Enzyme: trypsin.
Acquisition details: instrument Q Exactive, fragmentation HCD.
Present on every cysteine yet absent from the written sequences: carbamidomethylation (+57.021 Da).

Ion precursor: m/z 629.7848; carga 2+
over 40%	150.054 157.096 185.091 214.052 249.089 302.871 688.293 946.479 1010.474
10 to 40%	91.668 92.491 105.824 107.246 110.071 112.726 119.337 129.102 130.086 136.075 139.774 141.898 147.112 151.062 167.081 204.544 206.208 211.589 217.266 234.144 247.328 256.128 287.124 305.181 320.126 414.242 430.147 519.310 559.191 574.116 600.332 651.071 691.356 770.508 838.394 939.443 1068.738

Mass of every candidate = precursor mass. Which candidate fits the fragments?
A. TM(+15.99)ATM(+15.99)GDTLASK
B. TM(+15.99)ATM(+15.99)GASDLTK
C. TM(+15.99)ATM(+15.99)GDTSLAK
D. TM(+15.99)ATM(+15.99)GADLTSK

Selected: A, TM(+15.99)ATM(+15.99)GDTLASK. Looking at matched b and y ions, we get 10 for A, 7 for B, 8 for C and 8 for D.

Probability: 99%
Assigned peaks: 129.102 (y1-H2O) | 130.086 (y1-NH3) | 147.112 (y1) | 185.091 (b2-CH4SO) | 234.144 (y2) | 249.089 (b2) | 256.128 (b3-CH4SO) | 305.181 (y3) | 320.126 (b3) | 519.310 (y5) | 691.356 (y7) | 838.394 (y8) | 939.443 (y9) | 946.479 (y10-CH4SO) | 1010.474 (y10)